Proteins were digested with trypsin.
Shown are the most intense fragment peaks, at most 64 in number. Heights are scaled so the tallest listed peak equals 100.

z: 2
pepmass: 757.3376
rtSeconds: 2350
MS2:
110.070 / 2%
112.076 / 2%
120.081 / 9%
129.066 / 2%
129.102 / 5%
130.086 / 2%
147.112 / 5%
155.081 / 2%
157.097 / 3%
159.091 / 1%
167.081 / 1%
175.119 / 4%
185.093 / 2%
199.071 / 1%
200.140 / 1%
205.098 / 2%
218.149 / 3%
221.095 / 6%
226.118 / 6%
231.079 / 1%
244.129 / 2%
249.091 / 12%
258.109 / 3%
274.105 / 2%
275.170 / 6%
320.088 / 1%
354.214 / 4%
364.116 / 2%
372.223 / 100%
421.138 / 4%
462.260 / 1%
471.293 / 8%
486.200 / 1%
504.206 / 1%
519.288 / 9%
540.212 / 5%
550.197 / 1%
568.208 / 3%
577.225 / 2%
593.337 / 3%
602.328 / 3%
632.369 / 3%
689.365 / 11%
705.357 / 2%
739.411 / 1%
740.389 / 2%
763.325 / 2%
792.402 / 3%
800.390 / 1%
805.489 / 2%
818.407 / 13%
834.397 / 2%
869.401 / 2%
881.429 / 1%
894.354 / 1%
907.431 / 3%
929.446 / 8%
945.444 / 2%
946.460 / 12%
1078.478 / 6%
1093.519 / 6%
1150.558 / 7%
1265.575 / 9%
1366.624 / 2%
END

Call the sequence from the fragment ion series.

The precursor has m/z 757.3376 and charge 2+, which gives a neutral mass of 1512.661 Da.

y ladder (C-terminus first), start = water + proton (19.018):
y1 147.112: +128.094 = K
y2 218.149: +71.037 = A
y3 275.170: +57.021 = G
y4 372.223: +97.053 = P
y5 471.293: +99.070 = V
y6 602.328: +131.035 = M
y7 689.365: +87.037 = S
y8 818.407: +129.042 = E
y9 946.460: +128.053 = Q
y10 1093.519: +147.059 = F
y11 1150.558: +57.039 = G
y12 1265.575: +115.017 = D
y13 1366.624: +101.049 = T
Intact peptide (MH+) less the final y ion: 147.04 = M(+15.99)

In the b series, reading runs from the N-terminus and begins at a proton (1.007):
b2 249.091: +248.084 = a gap that may be M(+15.99) + T (this step gives no order)
b3 364.116: +115.025 = D
b4 421.138: +57.022 = G
b5 568.208: +147.070 = F

Match: M(ox)TDGFQESMVPGAK, calculated mass 1512.659 Da.

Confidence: high
Peaks accounted for: 147.11 [y1] | 218.15 [y2] | 275.17 [y3] | 372.22 [y4] | 471.29 [y5] | 602.33 [y6] | 689.37 [y7] | 818.41 [y8] | 946.46 [y9] | 1093.52 [y10] | 1150.56 [y11] | 1265.58 [y12] | 1366.62 [y13] | 249.09 [b2] | 364.12 [b3] | 421.14 [b4] | 568.21 [b5] | 129.10 [y1-H2O] | 130.09 [y1-NH3] | 200.14 [y2-H2O] | 354.21 [y4-H2O] | 800.39 [y8-H2O] | 929.45 [y9-NH3] | 185.09 [b2-CH4SO] | 231.08 [b2-H2O] | 504.21 [b5-CH4SO] | 550.20 [b5-H2O] | 221.10 [a2] | 540.21 [a5] | 129.07 [int GA] | 155.08 [int PG] | 205.10 [int GF] | 226.12 [int PGA] | 258.11 [int QE] | 274.11 [int TDG] | 120.08 [Imm-F]